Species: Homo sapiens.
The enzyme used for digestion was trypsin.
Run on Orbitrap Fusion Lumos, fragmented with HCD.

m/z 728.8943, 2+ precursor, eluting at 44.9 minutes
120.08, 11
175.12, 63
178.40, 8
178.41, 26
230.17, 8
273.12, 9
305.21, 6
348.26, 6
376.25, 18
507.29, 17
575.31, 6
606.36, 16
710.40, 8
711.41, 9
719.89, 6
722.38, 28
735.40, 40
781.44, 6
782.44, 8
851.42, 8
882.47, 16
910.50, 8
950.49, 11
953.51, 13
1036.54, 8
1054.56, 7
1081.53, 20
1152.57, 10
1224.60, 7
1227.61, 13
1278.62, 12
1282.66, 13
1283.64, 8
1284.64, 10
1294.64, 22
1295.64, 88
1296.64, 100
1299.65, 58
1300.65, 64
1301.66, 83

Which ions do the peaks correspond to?
y1+ 175.12 | y5+ 575.31 | y6+ 722.38 | y7+ 851.42 | y8+ 950.49 | y9+ 1081.53 | b1+ 376.25 | b2+ 507.29 | b3+ 606.36 | b4+ 735.40 | b5+ 882.47 | b6+ 953.51 | b7+ 1054.56 | b9+ 1282.66 | y2-NH3+ 273.12 | b7-H2O+ 1036.54 | a1+ 348.26 | precursor-H2O++ 719.89 | imm(F) 120.08 | intact tag 305.21

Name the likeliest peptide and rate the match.
[TMTpro]-AMVEFATLDR (confidence 0.99)

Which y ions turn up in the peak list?
y1, y5, y6, y7, y8 and y9.

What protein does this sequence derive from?
E3 SUMO-protein ligase NSE2 (NSMCE2, Q96MF7), residues 64 to 73.

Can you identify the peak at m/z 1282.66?
Identity of m/z 1282.66: b9+ - the first 9 residues (AMVEFATLD), charge 1+.